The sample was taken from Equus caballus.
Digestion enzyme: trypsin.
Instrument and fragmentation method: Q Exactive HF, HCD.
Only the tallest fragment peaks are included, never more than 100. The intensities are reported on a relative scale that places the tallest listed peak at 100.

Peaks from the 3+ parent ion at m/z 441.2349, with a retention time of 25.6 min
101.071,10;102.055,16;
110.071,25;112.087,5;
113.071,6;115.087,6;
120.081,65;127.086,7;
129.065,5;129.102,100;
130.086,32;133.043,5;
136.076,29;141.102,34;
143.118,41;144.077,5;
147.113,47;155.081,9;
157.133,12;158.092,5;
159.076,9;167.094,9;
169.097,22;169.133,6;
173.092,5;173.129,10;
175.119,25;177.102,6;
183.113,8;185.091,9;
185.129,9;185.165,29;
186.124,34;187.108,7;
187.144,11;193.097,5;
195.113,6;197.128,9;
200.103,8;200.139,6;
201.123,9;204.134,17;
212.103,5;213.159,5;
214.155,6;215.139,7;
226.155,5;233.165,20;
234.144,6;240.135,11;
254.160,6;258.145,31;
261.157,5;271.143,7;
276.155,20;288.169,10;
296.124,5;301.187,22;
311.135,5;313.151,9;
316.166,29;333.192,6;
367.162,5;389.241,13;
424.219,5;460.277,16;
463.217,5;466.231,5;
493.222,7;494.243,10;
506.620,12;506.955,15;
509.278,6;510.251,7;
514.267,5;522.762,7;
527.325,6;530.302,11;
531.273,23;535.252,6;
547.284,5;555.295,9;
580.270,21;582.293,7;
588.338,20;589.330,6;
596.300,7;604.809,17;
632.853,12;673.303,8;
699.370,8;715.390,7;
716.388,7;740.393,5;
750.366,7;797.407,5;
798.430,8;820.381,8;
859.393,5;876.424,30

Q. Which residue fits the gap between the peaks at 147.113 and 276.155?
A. Observed 129.042, residue mass 129.043, matched to glutamate (E).

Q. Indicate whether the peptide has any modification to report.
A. Modified: yes (carbamidomethylation on K3 and carbamidomethylation on C4).

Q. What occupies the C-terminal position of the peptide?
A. K = lysine.

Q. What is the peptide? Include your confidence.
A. IFK[Carbamidomethyl]C[Carbamidomethyl]QGAALEK
Est. probability: 0.85
Other candidates: anything else, probability 0.15

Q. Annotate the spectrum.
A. [(101.071, "immonium Q"), (102.055, "immonium E"), (120.081, "immonium F"), (129.102, "y_1-H2O"), (130.086, "y_1-NH3"), (133.043, "immonium C(cam)"), (147.113, "y_1"), (200.103, "int. GAA"), (233.165, "a_2"), (258.145, "y_2-H2O"), (261.157, "b_2"), (276.155, "y_2"), (389.241, "y_3"), (460.277, "y_4"), (493.222, "int. FK[Carbamidomethyl]C[Carbamidomethyl]"), (522.762, "y_9-NH3++"), (531.273, "y_9++"), (588.338, "y_6"), (596.300, "y_10-NH3++"), (604.809, "y_10++"), (699.370, "y_7-NH3"), (716.388, "y_7"), (859.393, "y_8-NH3"), (876.424, "y_8")]